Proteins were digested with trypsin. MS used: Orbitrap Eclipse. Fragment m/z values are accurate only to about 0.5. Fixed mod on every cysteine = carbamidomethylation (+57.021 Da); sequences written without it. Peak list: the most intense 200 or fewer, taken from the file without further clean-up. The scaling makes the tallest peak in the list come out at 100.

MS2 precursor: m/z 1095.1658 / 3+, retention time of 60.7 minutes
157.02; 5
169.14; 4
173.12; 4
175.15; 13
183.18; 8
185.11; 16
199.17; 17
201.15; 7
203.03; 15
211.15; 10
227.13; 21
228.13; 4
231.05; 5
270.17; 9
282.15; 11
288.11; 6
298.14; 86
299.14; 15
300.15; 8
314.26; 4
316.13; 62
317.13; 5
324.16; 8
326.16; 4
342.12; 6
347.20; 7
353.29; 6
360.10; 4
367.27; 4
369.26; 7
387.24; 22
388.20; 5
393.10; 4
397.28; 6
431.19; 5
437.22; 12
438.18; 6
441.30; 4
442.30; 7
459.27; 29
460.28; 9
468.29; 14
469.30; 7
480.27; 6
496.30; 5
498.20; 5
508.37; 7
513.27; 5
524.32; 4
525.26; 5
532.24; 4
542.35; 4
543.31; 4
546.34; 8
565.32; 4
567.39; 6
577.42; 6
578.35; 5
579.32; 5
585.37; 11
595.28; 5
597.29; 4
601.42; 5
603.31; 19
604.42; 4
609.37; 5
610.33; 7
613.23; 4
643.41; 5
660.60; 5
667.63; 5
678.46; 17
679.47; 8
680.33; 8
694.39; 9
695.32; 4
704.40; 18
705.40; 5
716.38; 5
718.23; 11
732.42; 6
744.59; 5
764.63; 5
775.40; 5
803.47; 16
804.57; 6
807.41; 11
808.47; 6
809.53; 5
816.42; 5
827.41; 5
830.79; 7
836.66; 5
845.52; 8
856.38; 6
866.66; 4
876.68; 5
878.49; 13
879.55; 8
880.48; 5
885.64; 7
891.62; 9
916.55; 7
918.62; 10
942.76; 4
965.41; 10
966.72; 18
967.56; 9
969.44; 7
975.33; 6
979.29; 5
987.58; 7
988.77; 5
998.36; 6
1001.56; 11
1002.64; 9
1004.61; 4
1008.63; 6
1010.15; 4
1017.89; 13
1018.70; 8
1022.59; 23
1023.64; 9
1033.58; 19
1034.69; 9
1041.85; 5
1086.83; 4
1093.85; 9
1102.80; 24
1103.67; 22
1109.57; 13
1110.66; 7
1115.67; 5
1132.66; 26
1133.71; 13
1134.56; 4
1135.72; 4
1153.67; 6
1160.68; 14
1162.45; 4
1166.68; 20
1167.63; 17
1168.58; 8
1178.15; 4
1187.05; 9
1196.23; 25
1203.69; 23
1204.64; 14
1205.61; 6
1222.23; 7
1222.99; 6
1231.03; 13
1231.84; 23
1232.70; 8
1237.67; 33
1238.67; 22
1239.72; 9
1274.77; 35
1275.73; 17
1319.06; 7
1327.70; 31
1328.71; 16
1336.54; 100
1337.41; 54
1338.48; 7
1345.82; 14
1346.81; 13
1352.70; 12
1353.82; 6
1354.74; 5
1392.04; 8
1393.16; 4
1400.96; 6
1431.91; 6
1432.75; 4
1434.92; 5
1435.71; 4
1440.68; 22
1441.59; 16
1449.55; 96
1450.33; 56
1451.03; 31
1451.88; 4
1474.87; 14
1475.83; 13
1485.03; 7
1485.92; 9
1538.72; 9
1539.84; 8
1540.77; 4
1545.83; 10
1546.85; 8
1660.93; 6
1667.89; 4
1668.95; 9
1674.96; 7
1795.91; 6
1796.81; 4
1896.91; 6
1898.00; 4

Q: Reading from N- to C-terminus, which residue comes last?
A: Residue: arginine (R).

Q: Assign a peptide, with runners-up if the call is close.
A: DSLAPEPLAADGLHTQEGEDAGSGSAETTETAR
Reliability: 99%

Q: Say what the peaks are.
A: 175.15 (y1 or a2); 185.11 (b2-H2O); 203.03 (b2); 298.14 (b3-H2O); 316.13 (b3); 347.20 (y3); 369.26 (b4-H2O); 387.24 (b4); 388.20 (b4 isotope); 459.27 (y4-NH3); 460.28 (y4-NH3 isotope); 577.42 (y5); 585.37 (a6); 678.46 (y6); 679.47 (y6 isotope); 694.39 (b14 2+); 807.41 (y7); 808.47 (y7 isotope); 878.49 (y8); 879.55 (y8 isotope); 966.72 (b19 2+ or y29 3+); 1017.89 (y20 2+); 1022.59 (y10); 1023.64 (y10 isotope); 1102.80 (y22 2+); 1109.57 (y11); 1110.66 (y11 isotope); 1166.68 (y12); 1167.63 (y12 isotope); 1203.69 (b25 2+); 1231.03 (y25 2+); 1237.67 (y13); 1238.67 (y13 isotope); 1336.54 (y27 2+); 1352.70 (y14); 1353.82 (y14 isotope); 1449.55 (y29 2+); 1538.72 (y16); 1539.84 (y16 isotope); 1667.89 (y17); 1795.91 (y18); 1796.81 (y18 isotope); 1896.91 (y19); 1898.00 (y19 isotope)

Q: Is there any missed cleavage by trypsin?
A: No, none.

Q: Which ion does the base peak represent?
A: The ion y27 2+ accounts for m/z 1336.54: the last 27 residues (PLAADGLHTQEGEDAGSGSAETTETAR), charge 2+.

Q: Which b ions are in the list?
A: b2, b3, b4, b14 and b25.